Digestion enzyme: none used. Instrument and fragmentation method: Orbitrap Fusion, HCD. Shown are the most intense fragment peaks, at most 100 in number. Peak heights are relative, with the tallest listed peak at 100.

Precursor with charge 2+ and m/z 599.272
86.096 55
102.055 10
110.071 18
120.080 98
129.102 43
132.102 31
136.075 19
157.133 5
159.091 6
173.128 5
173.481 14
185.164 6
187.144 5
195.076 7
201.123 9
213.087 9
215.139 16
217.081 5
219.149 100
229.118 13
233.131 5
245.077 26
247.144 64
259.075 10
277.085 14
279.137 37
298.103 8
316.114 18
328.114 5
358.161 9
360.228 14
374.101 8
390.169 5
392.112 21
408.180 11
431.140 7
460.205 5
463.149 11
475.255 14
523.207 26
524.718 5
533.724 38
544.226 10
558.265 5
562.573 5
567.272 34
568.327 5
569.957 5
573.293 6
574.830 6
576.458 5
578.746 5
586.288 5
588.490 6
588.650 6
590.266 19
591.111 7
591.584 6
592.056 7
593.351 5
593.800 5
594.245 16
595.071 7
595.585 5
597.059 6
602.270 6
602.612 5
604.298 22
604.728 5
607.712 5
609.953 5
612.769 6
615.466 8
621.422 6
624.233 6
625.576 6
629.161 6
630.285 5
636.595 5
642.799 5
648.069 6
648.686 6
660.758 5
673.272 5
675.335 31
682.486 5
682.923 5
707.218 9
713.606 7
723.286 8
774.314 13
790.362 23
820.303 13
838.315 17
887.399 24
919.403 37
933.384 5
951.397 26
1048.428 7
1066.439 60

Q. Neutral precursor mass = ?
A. The neutral mass is 1196.529 Da, from (m/z − 1.00728) × 2.

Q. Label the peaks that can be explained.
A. 86.10 = Imm-L/I, 102.06 = Imm-E, 120.08 = Imm-F, 132.10 = y1, 201.12 = int(LD-CO), 215.14 = y2-CH4SO, 217.08 = int(DE-CO), 219.15 = a2, 229.12 = int(LD), 245.08 = int(DE), 247.14 = b2, 259.08 = int(EM(ox)-H2O), 277.09 = int(EM(ox)), 279.14 = y2, 298.10 = int(DEA-H2O), 316.11 = int(DEA), 358.16 = int(LDE), 360.23 = b3, 374.10 = int(DEM(ox)-H2O), 390.17 = y3-H2O, 392.11 = int(DEM(ox)), 408.18 = y3, 431.14 = int(DEAD), 463.15 = int(ADEM(ox)), 475.26 = b4, 523.21 = y4, 567.27 = p-CH4SO++, 586.29 = b5-H2O, 590.27 = p-H2O++, 594.25 = y5, 604.30 = b5, 675.34 = b6, 723.29 = y6, 774.31 = y7-CH4SO, 790.36 = b7, 820.30 = y7-H2O, 838.32 = y7, 887.40 = y8-CH4SO, 919.40 = b8, 933.38 = y8-H2O, 951.40 = y8, 1048.43 = b9-H2O, 1066.44 = b9

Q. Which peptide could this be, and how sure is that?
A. {"FVLDEADEM(ox)L": "firm, 99%"}

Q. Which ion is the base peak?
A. The peak at m/z 219.149 is a2: the first 2 residues (FV), charge 1+, minus CO.

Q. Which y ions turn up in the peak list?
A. y1, y2, y3, y4, y5, y6, y7 and y8.

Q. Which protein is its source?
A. Eukaryotic initiation factor 4A-I (EIF4A1, P60842), residues 179 to 188; it is shared, with other genes numbering 1.

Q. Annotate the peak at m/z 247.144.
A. The signal at m/z 247.144 is annotated b2: the first 2 residues (FV), charge 1+.